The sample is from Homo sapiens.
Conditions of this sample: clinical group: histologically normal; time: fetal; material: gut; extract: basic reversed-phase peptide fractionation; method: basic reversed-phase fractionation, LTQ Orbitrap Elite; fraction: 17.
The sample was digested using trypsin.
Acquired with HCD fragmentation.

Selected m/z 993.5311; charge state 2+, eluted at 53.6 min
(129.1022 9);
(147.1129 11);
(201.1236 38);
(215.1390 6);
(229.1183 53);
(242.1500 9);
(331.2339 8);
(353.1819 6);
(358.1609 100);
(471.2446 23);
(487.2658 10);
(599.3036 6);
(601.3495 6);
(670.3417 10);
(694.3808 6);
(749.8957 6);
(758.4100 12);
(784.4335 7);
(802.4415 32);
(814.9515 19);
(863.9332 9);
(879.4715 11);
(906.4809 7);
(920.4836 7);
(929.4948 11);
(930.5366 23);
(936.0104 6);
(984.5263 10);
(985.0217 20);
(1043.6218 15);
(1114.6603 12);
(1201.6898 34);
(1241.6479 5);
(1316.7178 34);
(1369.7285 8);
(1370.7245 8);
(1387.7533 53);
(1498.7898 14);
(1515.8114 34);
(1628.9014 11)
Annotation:
* 147.11 = y1
* 331.23 = y3
* 802.44 = y7
* 930.54 = y8
* 1043.62 = y9
* 1114.66 = y10
* 1201.69 = y11
* 601.35 = y11 2+
* 1316.72 = y12
* 1387.75 = y13
* 694.38 = y13 2+
* 1515.81 = y14
* 758.41 = y14 2+
* 1628.90 = y15
* 814.95 = y15 2+
* 879.47 = y16 2+
* 936.01 = y17 2+
* 229.12 = b2
* 358.16 = b3
* 471.24 = b4
* 599.30 = b5
* 670.34 = b6
* 1241.65 = b12
* 863.93 = b16 2+
* 920.48 = b17 2+
* 129.10 = y1-H2O
* 784.43 = y7-H2O
* 1370.72 = y13-NH3
* 1498.79 = y14-NH3
* 749.90 = y14-NH3 2+
* 201.12 = a2
* 984.53 = p-H2O 2+
* 985.02 = p-NH3 2+
* 242.15 = internal-LQ
Matches:
#1 DLELQADSAIKGREEAIK [99%]
Modifications: none | Mass error: +2.4 ppm | Share of listed intensity explained: 93% | From protein: Myosin-11 (MYH11, P35749) | Protein positions: 1628-1645 | Organism: Homo sapiens